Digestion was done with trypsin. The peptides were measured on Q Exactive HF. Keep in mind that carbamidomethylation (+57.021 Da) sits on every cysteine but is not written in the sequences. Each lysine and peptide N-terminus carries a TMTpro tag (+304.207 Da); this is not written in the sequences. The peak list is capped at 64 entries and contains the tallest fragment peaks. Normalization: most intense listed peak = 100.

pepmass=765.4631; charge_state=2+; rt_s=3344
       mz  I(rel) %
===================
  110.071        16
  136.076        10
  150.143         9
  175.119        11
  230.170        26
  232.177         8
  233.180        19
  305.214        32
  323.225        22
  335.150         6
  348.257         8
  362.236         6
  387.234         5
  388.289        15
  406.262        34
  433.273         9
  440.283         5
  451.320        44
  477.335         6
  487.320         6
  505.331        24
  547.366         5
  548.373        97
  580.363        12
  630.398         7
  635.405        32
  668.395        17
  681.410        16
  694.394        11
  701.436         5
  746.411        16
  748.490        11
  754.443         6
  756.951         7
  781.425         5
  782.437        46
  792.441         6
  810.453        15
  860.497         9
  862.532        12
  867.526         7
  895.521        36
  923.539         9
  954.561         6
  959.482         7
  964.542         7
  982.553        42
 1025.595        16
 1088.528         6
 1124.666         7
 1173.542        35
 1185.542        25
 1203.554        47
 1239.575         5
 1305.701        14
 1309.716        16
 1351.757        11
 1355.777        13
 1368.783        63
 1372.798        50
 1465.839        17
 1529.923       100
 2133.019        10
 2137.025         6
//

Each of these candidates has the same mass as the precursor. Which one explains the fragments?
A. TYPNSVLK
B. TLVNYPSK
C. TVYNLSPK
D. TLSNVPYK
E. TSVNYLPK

C, peptide TVYNLSPK. A count of matched b and y ions gives 3 for A, 5 for B, 13 for C, 3 for D and 5 for E.

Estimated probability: 99%
Explained peaks: 451.320: y1; 548.373: y2; 635.405: y3; 748.490: y4; 862.532: y5; 1025.595: y6; 1124.666: y7; 406.262: b1; 505.331: b2; 668.395: b3; 782.437: b4; 895.521: b5; 982.553: b6; 487.320: b2-18; 964.542: b6-18; 477.335: a2; 754.443: a4; 867.526: a5; 954.561: a6; 756.951: precursor-17^2; 1529.923: precursor; 136.076: imm. Y; 305.214: intact tag